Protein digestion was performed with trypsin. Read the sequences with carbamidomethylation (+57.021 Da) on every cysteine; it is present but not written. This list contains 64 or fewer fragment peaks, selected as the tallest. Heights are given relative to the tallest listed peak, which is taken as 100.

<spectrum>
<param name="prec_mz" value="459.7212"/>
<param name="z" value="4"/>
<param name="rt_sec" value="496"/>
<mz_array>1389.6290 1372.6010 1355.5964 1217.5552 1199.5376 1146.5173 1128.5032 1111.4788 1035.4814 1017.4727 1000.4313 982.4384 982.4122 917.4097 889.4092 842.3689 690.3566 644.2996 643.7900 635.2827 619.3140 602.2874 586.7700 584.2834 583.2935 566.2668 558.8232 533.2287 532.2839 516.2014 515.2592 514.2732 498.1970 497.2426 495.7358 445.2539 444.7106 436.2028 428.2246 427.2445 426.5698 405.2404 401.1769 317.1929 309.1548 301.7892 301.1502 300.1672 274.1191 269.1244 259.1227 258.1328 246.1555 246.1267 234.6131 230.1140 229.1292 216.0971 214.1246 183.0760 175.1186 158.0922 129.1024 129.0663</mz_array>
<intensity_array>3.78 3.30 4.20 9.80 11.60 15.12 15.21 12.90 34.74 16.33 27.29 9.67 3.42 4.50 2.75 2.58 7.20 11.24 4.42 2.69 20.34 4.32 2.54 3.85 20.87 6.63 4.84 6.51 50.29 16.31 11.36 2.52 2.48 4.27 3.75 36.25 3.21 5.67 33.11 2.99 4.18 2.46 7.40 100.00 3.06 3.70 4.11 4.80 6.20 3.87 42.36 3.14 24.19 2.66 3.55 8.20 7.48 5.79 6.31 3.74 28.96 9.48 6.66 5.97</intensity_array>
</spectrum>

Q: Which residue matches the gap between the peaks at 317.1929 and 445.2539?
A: Delta = 128.0610; match: glutamine (Q) (residue mass 128.0586).

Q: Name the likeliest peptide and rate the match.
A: ERDDKSWTQASSQAAR
Conf.: 99%

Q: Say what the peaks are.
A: 175.1186 y1 | 246.1555 y2 | 317.1929 y3 | 445.2539 y4 | 532.2839 y5 | 619.3140 y6 | 690.3566 y7 | 401.1769 b3 | 516.2014 b4 | 644.2996 b5 | 917.4097 b7 | 1146.5173 b9 | 1217.5552 b10 | 158.0922 y1-NH3 | 229.1292 y2-NH3 | 300.1672 y3-NH3 | 428.2246 y4-NH3 | 514.2732 y5-H2O | 515.2592 y5-NH3 | 258.1328 y5-NH3(2+) | 602.2874 y6-NH3 | 269.1244 b2-NH3 | 498.1970 b4-H2O | 1128.5032 b9-H2O | 1199.5376 b10-H2O | 643.7900 b11-H2O(2+) | 889.4092 a7 | 216.0971 int(SQ) | 230.1140 int(TQ) | 274.1191 int(SW) | 301.1502 int(TQA)

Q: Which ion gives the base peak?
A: The ion y3 gives the peak at m/z 317.1929; it corresponds to the last 3 residues (AAR), charge 1+.